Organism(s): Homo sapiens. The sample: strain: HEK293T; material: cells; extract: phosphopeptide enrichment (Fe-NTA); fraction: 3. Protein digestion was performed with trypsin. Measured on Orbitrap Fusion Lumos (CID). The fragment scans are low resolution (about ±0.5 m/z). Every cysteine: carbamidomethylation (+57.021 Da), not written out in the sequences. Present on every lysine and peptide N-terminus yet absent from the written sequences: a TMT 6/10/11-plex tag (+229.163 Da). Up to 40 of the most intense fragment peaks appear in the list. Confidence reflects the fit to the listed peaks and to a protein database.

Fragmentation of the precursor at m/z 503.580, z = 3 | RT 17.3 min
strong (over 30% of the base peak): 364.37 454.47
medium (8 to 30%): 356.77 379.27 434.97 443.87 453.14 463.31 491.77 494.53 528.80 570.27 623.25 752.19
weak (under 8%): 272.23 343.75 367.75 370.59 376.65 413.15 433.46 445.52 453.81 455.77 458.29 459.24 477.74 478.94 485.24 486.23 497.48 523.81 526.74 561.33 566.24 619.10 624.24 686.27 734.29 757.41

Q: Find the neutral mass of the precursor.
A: First m/z − 1.00728, then × 3: 1507.718 Da.

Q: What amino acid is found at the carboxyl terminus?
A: R, arginine.

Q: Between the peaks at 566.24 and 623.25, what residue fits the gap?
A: It works out to 57.01, which fits glycine (G) (residue mass 57.02).

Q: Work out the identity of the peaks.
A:
- b8-H2O(2+), 463.31
- y5, 623.25
- b6(2+), 379.27
- b7(2+), 443.87
- y6, 752.19
- b9(2+), 528.80
- b10-H3PO4(2+), 570.27
- y3, 453.14
- y2, 272.23
- y6(2+), 376.65
- b6, 757.41
- y4, 566.24
- b5, 686.27
- y6-H2O, 734.29
- y5 isotope, 624.24

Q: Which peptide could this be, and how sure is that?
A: TPSNGAEGLT[Phospho]PR
Assignment confidence: 0.99
Could also be: none in contention

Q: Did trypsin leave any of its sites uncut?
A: Zero.

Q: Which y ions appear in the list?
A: y2, y3, y4, y5 and y6.

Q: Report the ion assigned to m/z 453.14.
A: m/z 453.14 is labelled y3, which refers to the last 3 residues (TPR), charge 1+.